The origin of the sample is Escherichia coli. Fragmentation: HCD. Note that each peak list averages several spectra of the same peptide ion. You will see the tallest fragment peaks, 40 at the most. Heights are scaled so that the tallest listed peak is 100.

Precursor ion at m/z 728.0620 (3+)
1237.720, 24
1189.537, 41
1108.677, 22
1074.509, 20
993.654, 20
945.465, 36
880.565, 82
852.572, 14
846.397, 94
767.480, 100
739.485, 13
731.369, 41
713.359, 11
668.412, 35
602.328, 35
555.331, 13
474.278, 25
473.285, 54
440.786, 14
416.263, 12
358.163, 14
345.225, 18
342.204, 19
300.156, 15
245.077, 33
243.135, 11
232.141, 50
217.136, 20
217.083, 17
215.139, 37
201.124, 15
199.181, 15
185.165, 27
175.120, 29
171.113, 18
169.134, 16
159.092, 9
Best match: VGREILVIIDEVDEEGAIGR
Chance of being right: 99%
Formula: C94H160N26O33
Calculated monoisotopic mass: 2181.1641 Da
Explained intensity: 87%
Backbone bonds with an ion: 15 of 19
Protein: Ribosomal protein uS12 methylthiotransferase RimO (rimO, P0AEI4)
Location: 379-398
Organism: Escherichia coli
Order taken from the database: V1-I5
Matched peaks:
1237.720, 24 <b11>
1189.537, 41 <y11>
1108.677, 22 <b10>
1074.509, 20 <y10>
993.654, 20 <b9>
945.465, 36 <y9>
880.565, 82 <b8>
852.572, 14 <a8>
846.397, 94 <y8>
767.480, 100 <b7>
739.485, 13 <a7>
731.369, 41 <y7>
713.359, 11 <y7-H2O>
668.412, 35 <b6>
602.328, 35 <y6>
555.331, 13 <b5>
474.278, 25 <n/a>
473.285, 54 <y5>
440.786, 14 <b8^2>
416.263, 12 <y4>
358.163, 14 <internal IDE>
345.225, 18 <y3>
342.204, 19 <internal IID>
300.156, 15 <n/a>
245.077, 33 <internal DE>
243.135, 11 <internal EI>
232.141, 50 <y2>
217.136, 20 <n/a>
217.083, 17 <internal DE-CO>
215.139, 37 <internal EI-CO>
201.124, 15 <n/a>
199.181, 15 <n/a>
185.165, 27 <n/a>
175.120, 29 <y1>
171.113, 18 <internal IG>
169.134, 16 <n/a>
159.092, 9 <n/a>